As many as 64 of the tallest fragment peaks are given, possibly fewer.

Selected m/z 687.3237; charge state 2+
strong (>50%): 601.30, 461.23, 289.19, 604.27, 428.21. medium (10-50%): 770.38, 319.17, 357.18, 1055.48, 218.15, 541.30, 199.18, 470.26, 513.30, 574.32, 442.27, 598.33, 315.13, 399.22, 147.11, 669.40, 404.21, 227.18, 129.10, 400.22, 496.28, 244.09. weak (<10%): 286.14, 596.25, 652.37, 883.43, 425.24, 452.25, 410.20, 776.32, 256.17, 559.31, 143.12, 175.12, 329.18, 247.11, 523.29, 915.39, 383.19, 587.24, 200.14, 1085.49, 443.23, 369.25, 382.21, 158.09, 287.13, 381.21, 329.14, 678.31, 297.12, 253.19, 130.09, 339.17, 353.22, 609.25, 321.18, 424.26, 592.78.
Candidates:
* GDVGIRGDP[Oxidation]GDSGR	90%
Mods: oxidation on P9
Formula: C53H88N20O23
Calculated mass: 1372.6331 Da
Precursor error: -0.2 ppm
Bonds covered: 7 of 13
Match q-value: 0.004
Explained peaks:
  601.30 y12++
  604.27 y6
  770.38 b8
  319.17 y3
  1055.48 b11
  598.33 b6
  883.43 b9
  776.32 y8
  175.12 y1
  915.39 y9-NH3
  587.24 y6-NH3
  1085.49 y11-NH3
  158.09 y1-NH3
  329.14 b4
  678.31 precursor-H2O++
  592.78 y12-NH3++

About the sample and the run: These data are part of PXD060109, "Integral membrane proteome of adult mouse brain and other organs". Taxonomy: Mus musculus. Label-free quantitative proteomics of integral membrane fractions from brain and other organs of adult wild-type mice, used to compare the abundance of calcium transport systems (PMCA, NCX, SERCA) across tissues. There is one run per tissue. Sample conditions: genotype: wild type; material: bladder; extract: integral membrane fraction (carbonate-extracted); time: adult. enzyme=trypsin.